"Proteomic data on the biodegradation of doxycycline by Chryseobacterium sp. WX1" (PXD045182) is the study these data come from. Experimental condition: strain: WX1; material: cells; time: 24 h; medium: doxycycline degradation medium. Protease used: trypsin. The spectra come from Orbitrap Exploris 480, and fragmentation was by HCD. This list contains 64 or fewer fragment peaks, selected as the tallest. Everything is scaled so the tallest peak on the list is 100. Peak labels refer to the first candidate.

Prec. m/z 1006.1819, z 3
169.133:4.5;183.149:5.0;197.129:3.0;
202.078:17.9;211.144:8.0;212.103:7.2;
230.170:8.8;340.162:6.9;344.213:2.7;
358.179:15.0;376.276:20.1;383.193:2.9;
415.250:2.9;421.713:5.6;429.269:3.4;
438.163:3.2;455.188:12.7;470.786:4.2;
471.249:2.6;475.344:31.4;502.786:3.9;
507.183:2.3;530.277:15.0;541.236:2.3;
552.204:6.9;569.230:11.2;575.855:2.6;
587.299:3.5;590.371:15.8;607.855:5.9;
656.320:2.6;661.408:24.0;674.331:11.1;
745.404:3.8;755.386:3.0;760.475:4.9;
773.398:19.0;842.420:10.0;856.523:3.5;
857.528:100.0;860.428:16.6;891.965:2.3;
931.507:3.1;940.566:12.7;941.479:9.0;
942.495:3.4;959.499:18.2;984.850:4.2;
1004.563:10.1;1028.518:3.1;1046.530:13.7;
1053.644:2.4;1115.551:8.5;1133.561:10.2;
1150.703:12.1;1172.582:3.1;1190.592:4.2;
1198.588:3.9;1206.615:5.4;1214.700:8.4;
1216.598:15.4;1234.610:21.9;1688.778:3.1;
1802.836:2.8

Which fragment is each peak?
376.276 (y1), 475.344 (y2), 590.371 (y3), 661.408 (y4), 760.475 (y5), 857.528 (y6), 429.269 (y6²⁺), 1004.563 (y7), 502.786 (y7²⁺), 1214.700 (y9), 607.855 (y9²⁺), 891.965 (y14²⁺), 942.495 (y15²⁺), 344.213 (b1), 415.250 (b2), 530.277 (b3), 587.299 (b4), 674.331 (b5), 773.398 (b6), 860.428 (b7), 959.499 (b8), 1046.530 (b9), 1133.561 (b10), 1234.610 (b11), 1688.778 (b15), 1802.836 (b16), 940.566 (y7-CH4SO), 470.786 (y7-CH4SO²⁺), 1053.644 (y8-CH4SO), 1150.703 (y9-CH4SO), 575.855 (y9-CH4SO²⁺), 1206.615 (y21-H2O²⁺), 656.320 (b5-H2O), 755.386 (b6-H2O), 842.420 (b7-H2O), 1028.518 (b9-H2O), 1115.551 (b10-H2O), 1216.598 (b11-H2O), 745.404 (a6), 931.507 (a8), 984.850 (p-CH4SO³⁺), 169.133 (internal-PV-CO), 183.149 (internal-PL-CO), 197.129 (internal-PV), 211.144 (internal-PL), 212.103 (internal-PN), 340.162 (internal-PNQ), 358.179 (internal-PLM[Oxidation]), 383.193 (internal-PVAD), 455.188 (internal-PNQD), 569.230 (internal-PNQDN), 230.170 (intact tag)

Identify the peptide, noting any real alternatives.
[TMT6plex]-NADGSVSVSSTPNQDNPLM[Oxidation]PVADVK[TMT6plex] (confidence 99%)